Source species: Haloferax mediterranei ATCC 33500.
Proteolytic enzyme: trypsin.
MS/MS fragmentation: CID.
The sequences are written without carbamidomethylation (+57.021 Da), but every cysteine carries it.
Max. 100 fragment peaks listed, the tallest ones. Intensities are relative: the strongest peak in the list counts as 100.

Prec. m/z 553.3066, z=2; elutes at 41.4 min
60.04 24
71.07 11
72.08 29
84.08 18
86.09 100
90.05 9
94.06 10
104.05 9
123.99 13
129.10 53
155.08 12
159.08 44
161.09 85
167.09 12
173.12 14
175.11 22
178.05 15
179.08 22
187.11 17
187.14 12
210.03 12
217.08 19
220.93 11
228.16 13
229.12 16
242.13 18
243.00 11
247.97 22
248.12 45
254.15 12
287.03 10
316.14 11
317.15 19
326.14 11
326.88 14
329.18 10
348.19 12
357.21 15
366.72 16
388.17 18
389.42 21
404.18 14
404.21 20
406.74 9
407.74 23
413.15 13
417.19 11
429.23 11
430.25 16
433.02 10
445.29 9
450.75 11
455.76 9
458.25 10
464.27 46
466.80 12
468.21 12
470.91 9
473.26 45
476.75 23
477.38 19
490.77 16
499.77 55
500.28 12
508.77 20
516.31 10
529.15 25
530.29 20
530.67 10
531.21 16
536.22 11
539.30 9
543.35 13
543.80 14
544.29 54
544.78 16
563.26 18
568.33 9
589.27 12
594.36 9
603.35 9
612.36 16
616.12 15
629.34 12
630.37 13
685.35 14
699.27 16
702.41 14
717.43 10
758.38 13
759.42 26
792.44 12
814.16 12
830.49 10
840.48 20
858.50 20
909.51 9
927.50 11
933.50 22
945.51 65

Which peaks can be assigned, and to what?
90.05  y(1) +A
161.09  y(2) +A
248.12  y(3) +S
563.26  y(6) +SEV
543.35  b(5)
630.37  b(6) +S
759.42  b(7) +E
858.50  b(8) +V
945.51  b(9) +S
473.26  b(9)++
329.18  y(4)-H2O
612.36  b(6)-H2O
840.48  b(8)-H2O
927.50  b(9)-H2O
464.27  b(9)-H2O++
499.77  b(10)-H2O++
544.29  precursor-H2O++
544.78  precursor-NH3++
60.04  imm. S
72.08  imm. V
86.09  imm. L/I

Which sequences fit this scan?
TKVTLSEVSAA - 98%

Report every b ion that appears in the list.
b5, b6, b7, b8 and b9.

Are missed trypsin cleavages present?
Yes; the enzyme missed 1, after K2.